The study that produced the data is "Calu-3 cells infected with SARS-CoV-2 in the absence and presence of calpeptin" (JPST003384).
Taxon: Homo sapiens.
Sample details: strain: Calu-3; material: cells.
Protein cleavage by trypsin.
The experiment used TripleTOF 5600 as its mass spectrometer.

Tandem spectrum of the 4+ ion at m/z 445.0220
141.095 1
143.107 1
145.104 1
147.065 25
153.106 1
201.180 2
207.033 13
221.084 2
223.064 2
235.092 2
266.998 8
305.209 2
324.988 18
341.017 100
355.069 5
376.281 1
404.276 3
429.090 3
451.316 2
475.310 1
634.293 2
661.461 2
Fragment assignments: y1 +K(+304.21) 451.316, y3 +PI 661.461, b1 +(+304.21)-V 404.276, a1 376.281
First choice: (+304.21)-VIC(+45.99)ILSHPIK(+304.21)
Reliability: fairly confident, 90%
Alternatives: none close
Mods: an iTRAQ 8-plex tag on the N-terminus, methylthio (MMTS) blocking on C3 and an iTRAQ 8-plex tag on K10
Formula: C67[13C]14H141N19[15N]2O18S2
Calculated mass: 1776.0615 Da
Backbone bonds with an ion: 3 of 9
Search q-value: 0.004
Neutral mass: 1776.059 Da
Order not fixed by the main ion series: I2-H7, P8-I9